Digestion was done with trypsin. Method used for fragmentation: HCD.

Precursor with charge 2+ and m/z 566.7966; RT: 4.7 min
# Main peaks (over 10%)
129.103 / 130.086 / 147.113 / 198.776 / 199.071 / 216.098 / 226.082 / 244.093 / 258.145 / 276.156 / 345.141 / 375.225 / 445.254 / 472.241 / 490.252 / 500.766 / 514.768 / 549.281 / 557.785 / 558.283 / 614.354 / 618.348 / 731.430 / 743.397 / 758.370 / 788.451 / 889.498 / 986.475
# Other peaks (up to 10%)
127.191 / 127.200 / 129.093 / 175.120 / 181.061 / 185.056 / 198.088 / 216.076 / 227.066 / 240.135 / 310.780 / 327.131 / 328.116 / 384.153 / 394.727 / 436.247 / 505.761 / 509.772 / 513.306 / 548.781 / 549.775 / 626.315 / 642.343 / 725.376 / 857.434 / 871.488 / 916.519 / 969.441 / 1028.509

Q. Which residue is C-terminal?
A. Lysine, i.e. K.

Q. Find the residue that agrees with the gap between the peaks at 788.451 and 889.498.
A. The gap amounts to 101.047; the matching residue is threonine (T) at residue mass 101.048.

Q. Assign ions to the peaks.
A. [(129.103, "y1-18"), (130.086, "y1-17"), (147.113, "y1"), (216.098, "a2"), (226.082, "b2-18"), (227.066, "b2-17"), (244.093, "b2"), (258.145, "y2-18"), (276.156, "y2"), (327.131, "b3-18"), (328.116, "b3-17"), (345.141, "b3"), (375.225, "y3"), (384.153, "b4-18"), (394.727, "y7(2+)"), (436.247, "y8-18(2+)"), (445.254, "y8(2+)"), (472.241, "y4-18"), (490.252, "y4"), (500.766, "y9-18(2+)"), (509.772, "y9(2+)"), (557.785, "prec-18(2+)"), (558.283, "prec-17(2+)"), (618.348, "y5"), (626.315, "b6-17"), (731.430, "y6"), (758.370, "b7"), (788.451, "y7"), (857.434, "b8"), (871.488, "y8-18"), (889.498, "y8"), (969.441, "b9-17"), (986.475, "b9")]

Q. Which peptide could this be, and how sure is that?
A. NETGIKDVEK
Match confidence: 99%

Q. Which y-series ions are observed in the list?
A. y1, y2, y3, y4, y5, y6, y7, y8 and y9.

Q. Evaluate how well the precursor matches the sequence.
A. Expected m/z 566.7959; deviation +1.3 ppm.

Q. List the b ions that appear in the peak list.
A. b2, b3, b7, b8 and b9.

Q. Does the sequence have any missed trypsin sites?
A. 1 missed: after K6.